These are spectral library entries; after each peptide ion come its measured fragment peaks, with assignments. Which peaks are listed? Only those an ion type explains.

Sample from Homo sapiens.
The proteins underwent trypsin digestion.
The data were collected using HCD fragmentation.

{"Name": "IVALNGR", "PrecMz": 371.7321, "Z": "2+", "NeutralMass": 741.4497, "peakList": [[72.0815,26.4,"Imm-V"],[86.0970,78.1,"Imm-L/I"],[143.1180,5.7,"int VA-CO"],[158.0923,1.0,"y1-NH3"],[171.1127,5.9,"int VA"],[175.1189,3.0,"y1"],[185.1647,69.6,"a2"],[213.1596,21.9,"b2"],[232.1398,1.5,"y2"],[284.1961,3.1,"b3"],[329.1555,2.1,"y3-NH3"],[346.1827,5.3,"y3"],[459.2673,10.2,"y4"],[513.2809,1.8,"y5-NH3"],[530.3045,100.0,"y5"],[629.3728,19.3,"y6"]]}
Est. probability: 0.99